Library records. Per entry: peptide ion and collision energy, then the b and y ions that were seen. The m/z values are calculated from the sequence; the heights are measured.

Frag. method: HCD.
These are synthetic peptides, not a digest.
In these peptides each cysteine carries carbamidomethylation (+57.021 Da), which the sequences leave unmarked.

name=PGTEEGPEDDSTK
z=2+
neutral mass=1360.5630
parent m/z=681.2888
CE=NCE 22
147.1128|0.18 y1
155.0815|0.15 b2
256.1292|0.18 b3
335.1925|0.29 y3
385.1718|0.43 b4
450.2195|0.42 y4
514.2144|0.60 b5
565.2464|0.19 y5
571.2358|0.13 b6
791.3417|0.21 y7
848.3632|1.00 y8
912.3582|0.23 b9
977.4058|0.42 y9
1027.3851|0.21 b10
1264.5176|0.20 y12
//

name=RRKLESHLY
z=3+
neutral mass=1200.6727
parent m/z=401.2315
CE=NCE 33
182.0812|0.15 y1
221.1559|0.01 b3^2
295.1652|0.06 y2
313.2095|0.01 b2
342.2192|0.05 b5^2
385.7352|0.06 b6^2
454.2647|1.00 b7^2
510.8067|0.04 b8^2
770.4631|0.10 b6
//

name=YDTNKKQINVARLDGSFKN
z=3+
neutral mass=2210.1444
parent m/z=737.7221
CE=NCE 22
133.0608|0.20 y1
261.1557|0.24 y2
408.2242|0.06 y3
552.2776|0.21 y5
602.8196|0.06 b10^2
731.3940|0.78 y13^2
795.4415|0.23 y14^2
830.4443|0.39 b14^2
859.4890|0.12 y15^2
902.4710|0.15 b16^2
976.0052|1.00 b17^2
1040.0527|0.23 b18^2
//

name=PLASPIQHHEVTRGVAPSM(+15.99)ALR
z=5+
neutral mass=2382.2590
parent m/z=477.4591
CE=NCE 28
175.1190|0.13 y1
180.1237|0.02 y3^2
211.1441|0.27 b2
253.6414|0.05 y4^2
282.1812|0.10 b3
288.2030|0.17 y2
345.6838|0.06 y6^2
359.2401|0.65 y3
369.2133|0.24 b4
381.2024|0.03 y7^2
459.2473|0.06 y9^2
466.2660|0.18 b5
468.2539|0.06 y13^3
491.2669|0.03 b9^2
506.2755|0.24 y4
513.9402|0.13 y14^3
541.6302|0.13 b15^3
555.7881|0.03 b10^2
559.6265|0.16 y15^3
565.3093|1.00 b16^3
587.8217|0.05 y11^2
593.3076|0.12 y5
602.3127|0.08 y16^3
626.6709|0.21 b18^3
637.3559|0.03 y12^2
640.0074|0.06 y17^3
672.3583|0.15 y18^3
701.3690|0.09 y19^3
701.8772|0.03 y13^2
725.0480|0.03 y20^3
770.4067|0.09 y14^2
//

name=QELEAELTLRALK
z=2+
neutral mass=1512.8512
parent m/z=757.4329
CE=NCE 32
147.1128|0.50 y1
258.1085|0.55 b2
260.1969|0.17 y2
371.1925|0.29 b3
507.8189|0.08 y9^2
572.3402|0.11 y10^2
600.4191|0.16 y5
628.8823|0.13 y11^2
701.4669|0.52 y6
814.5509|0.48 y7
943.5935|0.70 y8
1014.6306|1.00 y9
1143.6732|0.72 y10
1254.6688|0.14 b11
1256.7573|0.50 y11
//

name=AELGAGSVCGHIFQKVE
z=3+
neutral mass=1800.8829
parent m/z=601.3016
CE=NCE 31
148.0604|0.06 y1
201.0870|1.00 b2
247.1288|0.11 y2
314.1711|0.10 b3
371.1925|0.07 b4
375.2238|0.20 y3
450.7505|0.01 y7^2
503.2824|0.11 y4
559.2766|0.09 y9^2
608.8108|0.09 y10^2
650.3508|0.13 y5
652.3268|0.10 y11^2
680.8375|0.37 y12^2
716.3561|0.25 y13^2
744.8668|0.62 y14^2
763.4349|0.05 y6
801.4089|0.27 y15^2
900.4938|0.04 y7
957.5153|0.13 y8
1117.5459|0.11 y9
1216.6143|0.02 y10
//

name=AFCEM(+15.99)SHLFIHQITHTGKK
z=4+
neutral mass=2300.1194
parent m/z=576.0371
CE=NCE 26
147.1128|0.13 y1
219.1128|0.18 b2
379.1435|0.03 b3
525.2961|0.05 y9^2
549.6423|0.04 y14^3
641.6683|0.10 y16^3
655.3724|0.03 y11^2
671.3835|0.03 y6
676.3136|0.03 b17^3
695.0119|1.00 y17^3
744.0347|0.14 y18^3
823.9599|0.03 y14^2
897.4776|0.03 y15^2
//

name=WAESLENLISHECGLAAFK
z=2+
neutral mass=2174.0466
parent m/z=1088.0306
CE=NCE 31
147.1128|0.26 y1
258.1237|0.35 b2
294.1812|0.45 y2
365.2183|0.36 y3
387.1663|0.22 b3
436.2554|0.37 y4
474.1983|0.12 b4
549.3395|0.05 y5
587.2824|0.11 b5
606.3610|0.13 y6
716.3250|0.09 b6
730.3718|0.05 y13^2
766.3916|0.28 y7
794.8931|0.07 y14^2
830.3679|0.08 b7
851.4351|0.08 y15^2
894.9511|0.20 y16^2
895.4342|0.49 y8
905.9250|0.05 b16^2
943.4520|0.18 b8
959.4724|0.17 y17^2
994.9910|0.15 y18^2
1032.4932|0.38 y9
1056.5360|0.06 b9
1119.5251|1.00 y10
1232.6093|0.57 y11
1280.6270|0.04 b11
1345.6932|0.18 y12
1409.6696|0.08 b12
1459.7362|0.34 y13
1588.7788|0.29 y14
1626.7217|0.06 b14
1701.8629|0.08 y15
1739.8058|0.08 b15
1788.8949|0.09 y16
1810.8429|0.10 b16
//

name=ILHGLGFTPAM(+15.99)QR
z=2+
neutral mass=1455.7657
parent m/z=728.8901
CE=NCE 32
175.1190|0.55 y1
364.2343|0.55 b3
421.2558|0.33 b4
615.8060|1.00 y11^2
618.3028|0.50 y5
672.3481|0.36 y12^2
719.3505|0.44 y6
923.4404|0.77 y8
1036.5244|0.41 y9
1093.5459|0.76 y10
//

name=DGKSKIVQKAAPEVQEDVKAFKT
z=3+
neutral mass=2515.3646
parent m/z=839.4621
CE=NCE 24
248.1605|0.20 y2
395.2289|0.12 y3
466.2660|0.11 y4
492.7955|0.10 b9^2
516.2776|0.09 b5
528.3140|0.19 b10^2
563.8326|1.00 b11^2
594.3610|0.09 y5
629.3617|0.07 b6
676.8802|0.13 b13^2
693.4294|0.17 y6
695.8643|0.94 y12^2
726.4145|0.30 b14^2
728.4301|0.07 b7
731.3828|0.19 y13^2
766.9014|0.08 y14^2
790.4437|0.20 b15^2
830.9489|0.12 y15^2
854.9650|0.07 b16^2
856.4887|0.07 b8
912.4785|0.25 b17^2
937.4989|0.12 y8
944.5124|0.16 y17^2
962.0128|0.10 b18^2
1001.0544|0.18 y18^2
1026.0602|0.12 b19^2
1061.5787|0.08 b20^2
1065.1019|0.08 y19^2
1065.5575|0.19 y9
1108.6179|0.27 y20^2
1126.6578|0.34 b11
1135.1129|0.35 b21^2
1390.7213|0.14 y12
//

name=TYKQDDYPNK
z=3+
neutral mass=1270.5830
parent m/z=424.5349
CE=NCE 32
147.1128|0.16 y1
179.6079|0.10 y3^2
261.1557|0.32 y2
265.1183|0.06 b2
318.6530|0.02 y5^2
358.2085|1.00 y3
376.1665|0.04 y6^2
393.2133|0.01 b3
504.2433|0.19 y8^2
521.2719|0.29 y4
585.7749|0.06 y9^2
636.2988|0.10 y5
751.3257|0.22 y6
879.3843|0.13 y7
914.3890|0.01 b7
1007.4792|0.01 y8
//

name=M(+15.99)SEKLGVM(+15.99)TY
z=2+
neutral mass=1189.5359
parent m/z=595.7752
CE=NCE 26
182.0812|0.34 y1
235.0747|0.22 b2
283.1288|1.00 y2
364.1173|0.16 b3
381.1967|0.03 b7^2
430.1642|0.23 y3
454.7144|0.43 b8^2
492.2122|0.07 b4
505.2383|0.34 b9^2
522.2575|0.01 y9^2
529.2327|0.02 y4
586.2542|0.04 y5
605.2963|0.16 b5
662.3178|0.08 b6
699.3382|0.06 y6
761.3862|0.41 b7
827.4332|0.14 y7
908.4216|0.47 b8
956.4758|0.15 y8
1009.4693|0.10 b9
1043.5078|0.09 y9
//

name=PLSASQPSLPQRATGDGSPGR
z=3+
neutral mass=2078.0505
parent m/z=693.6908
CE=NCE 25
175.1190|0.01 y1
211.1441|0.29 b2
298.1761|0.13 b3
369.2133|0.07 b4
456.2453|0.05 b5
473.2467|0.11 y5
487.2441|0.01 y10^2
584.3038|0.14 b6
599.7998|0.14 y12^2
631.8462|0.01 b12^2
645.2951|0.01 y7
656.3419|0.02 y13^2
667.3647|0.01 b13^2
681.3566|0.01 b7
699.8578|0.04 y14^2
748.3842|1.00 y15^2
803.9128|0.06 b16^2
812.4135|0.15 y16^2
817.3799|0.01 y9
855.9295|0.31 y17^2
881.4727|0.01 b9
891.4481|0.15 y18^2
934.9641|0.82 y19^2
991.5061|0.11 y20^2
//